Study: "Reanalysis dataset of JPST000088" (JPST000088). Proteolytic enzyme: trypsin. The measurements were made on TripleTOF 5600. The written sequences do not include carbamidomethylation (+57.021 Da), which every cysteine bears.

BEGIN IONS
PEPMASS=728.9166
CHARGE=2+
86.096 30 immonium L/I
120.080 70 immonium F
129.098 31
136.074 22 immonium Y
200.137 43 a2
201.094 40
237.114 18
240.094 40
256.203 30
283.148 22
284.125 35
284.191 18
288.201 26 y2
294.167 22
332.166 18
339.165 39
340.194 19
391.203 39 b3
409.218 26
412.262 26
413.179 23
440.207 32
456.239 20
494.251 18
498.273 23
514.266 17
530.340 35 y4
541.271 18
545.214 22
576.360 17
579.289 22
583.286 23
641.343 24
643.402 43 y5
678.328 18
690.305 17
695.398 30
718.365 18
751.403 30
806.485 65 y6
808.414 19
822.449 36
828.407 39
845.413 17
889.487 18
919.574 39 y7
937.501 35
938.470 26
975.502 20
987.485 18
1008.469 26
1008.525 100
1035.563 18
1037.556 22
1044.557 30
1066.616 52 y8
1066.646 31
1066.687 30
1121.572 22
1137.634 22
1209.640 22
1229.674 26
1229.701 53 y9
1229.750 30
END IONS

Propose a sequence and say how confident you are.
NLYFLYLIELR [99%]

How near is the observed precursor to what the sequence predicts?
The error is +4.2 ppm, given a calculated m/z of 728.9136.

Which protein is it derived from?
ERO1-like protein alpha (ERO1A, Q96HE7), residues 303 to 313; number of other genes with the same peptide: 1.